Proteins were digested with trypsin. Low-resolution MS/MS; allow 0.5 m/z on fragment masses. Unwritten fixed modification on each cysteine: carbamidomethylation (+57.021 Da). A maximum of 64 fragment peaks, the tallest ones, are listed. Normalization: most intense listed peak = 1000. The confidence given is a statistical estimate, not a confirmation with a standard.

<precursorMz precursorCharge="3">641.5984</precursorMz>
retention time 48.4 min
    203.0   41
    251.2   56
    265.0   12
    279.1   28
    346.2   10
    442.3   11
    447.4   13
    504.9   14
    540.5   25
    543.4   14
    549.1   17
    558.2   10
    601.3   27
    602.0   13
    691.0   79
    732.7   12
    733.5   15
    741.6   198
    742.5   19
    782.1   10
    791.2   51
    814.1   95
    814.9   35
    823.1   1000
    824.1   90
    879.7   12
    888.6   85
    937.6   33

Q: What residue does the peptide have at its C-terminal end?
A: The residue is arginine (R).

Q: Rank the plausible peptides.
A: {"FMYTDWADRDNGEM(ox)R": 0.99}

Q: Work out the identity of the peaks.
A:
y9(2+): 540.5
y11(2+): 691.0
y12(2+): 741.6
y13(2+): 823.1
y14(2+): 888.6
b2: 279.1
y13-18(2+): 814.1
a2: 251.2

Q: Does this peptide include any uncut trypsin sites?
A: The enzyme failed to cut after R9, giving a count of 1.

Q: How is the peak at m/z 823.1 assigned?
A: m/z: 823.1 | Ion: y13(2+) | Description: the last 13 residues (YTDWADRDNGEMR), charge 2+

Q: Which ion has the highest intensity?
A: At m/z 823.1: y13(2+), corresponding to the last 13 residues (YTDWADRDNGEMR), charge 2+.